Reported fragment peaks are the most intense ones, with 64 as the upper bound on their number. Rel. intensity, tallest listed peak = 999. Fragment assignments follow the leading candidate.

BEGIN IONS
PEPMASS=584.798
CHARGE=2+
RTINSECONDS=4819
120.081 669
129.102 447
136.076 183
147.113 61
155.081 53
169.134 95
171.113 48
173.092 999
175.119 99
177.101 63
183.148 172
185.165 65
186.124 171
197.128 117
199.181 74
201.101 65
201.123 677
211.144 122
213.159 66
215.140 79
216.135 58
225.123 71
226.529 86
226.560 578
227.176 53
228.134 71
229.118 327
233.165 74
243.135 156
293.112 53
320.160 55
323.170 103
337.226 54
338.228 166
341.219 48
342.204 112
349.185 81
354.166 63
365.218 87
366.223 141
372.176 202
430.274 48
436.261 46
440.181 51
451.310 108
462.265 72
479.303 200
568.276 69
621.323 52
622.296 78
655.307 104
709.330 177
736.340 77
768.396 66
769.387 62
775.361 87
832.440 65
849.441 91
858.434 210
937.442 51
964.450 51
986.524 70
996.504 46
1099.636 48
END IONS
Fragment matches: 173.092 (y2 +PG), 320.160 (y3 +F), 229.118 (b2 +DL), 342.204 (b3 +L), 849.441 (b7), 996.504 (b8 +F), 155.081 (y2-H2O), 201.123 (a2), 440.181 (internal-YEF), 568.276 (internal-KYEF), 120.081 (F immonium), 136.076 (Y immonium)
Suggested sequence: DLLSKYEFPG
Assignment confidence: 30%
Alternative assignments: other [70%]

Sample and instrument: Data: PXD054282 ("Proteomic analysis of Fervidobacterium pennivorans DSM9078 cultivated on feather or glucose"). The sample material stems from Fervidobacterium pennivorans DSM 9078. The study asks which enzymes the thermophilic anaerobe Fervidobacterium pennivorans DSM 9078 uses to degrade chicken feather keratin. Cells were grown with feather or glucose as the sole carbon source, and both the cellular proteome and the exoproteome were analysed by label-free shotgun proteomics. Digest: trypsin. The instrument used was Orbitrap Exploris 480.